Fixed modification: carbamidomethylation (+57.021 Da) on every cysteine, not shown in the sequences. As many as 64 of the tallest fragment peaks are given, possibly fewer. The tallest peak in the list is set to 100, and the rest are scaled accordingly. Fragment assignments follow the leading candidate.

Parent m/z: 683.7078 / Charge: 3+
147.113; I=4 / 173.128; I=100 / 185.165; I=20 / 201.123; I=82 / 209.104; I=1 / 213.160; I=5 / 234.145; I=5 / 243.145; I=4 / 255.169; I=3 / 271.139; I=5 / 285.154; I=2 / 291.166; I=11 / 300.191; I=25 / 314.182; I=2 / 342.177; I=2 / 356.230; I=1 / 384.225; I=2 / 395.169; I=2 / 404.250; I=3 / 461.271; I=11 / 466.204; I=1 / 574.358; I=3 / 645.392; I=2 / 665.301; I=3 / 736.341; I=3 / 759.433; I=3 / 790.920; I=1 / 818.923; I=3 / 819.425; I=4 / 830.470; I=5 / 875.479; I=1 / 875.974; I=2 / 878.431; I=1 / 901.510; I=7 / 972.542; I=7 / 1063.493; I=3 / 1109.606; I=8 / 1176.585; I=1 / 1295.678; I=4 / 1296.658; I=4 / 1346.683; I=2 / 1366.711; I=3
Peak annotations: 147.113 y_1, 234.145 y_2, 291.166 y_3, 404.250 y_4, 461.271 y_5, 574.358 y_6, 645.392 y_7, 759.433 y_8, 830.470 y_9, 901.510 y_10, 972.542 y_11, 1109.606 y_12, 1295.678 y_14, 1366.711 y_15, 818.923 y_19²⁺, 201.123 b_2, 300.191 b_3, 173.128 a_2, 185.165 internal VI-CO, 209.104 internal HA, 213.160 internal VI, 271.139 internal GGGV, 285.154 internal IGGG, 395.169 internal AGEH, 819.425 y_19²⁺ isotope
Hits:
#1 TVVIGGGVAGEHAAANALGLGSK [99%]
PTMs: none
Calculated mass: 2048.1015 Da
Backbone bonds with an ion: 17 of 22
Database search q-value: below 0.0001
Neutral mass: 2048.102 Da
Order taken from the database: T1-V2, G5-V8, G10-E11

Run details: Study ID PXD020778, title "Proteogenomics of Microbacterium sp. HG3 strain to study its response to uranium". The specimen is from Microbacterium sp. Proteins were separated by SDS-PAGE, gel bands were excised and digested with trypsin, and peptides were analysed by nanoLC-MS/MS with a 180-min gradient on a Q Exactive HF. Recorded for this sample: strain: HG3. Digestion: trypsin. Spectrometer: Q Exactive HF.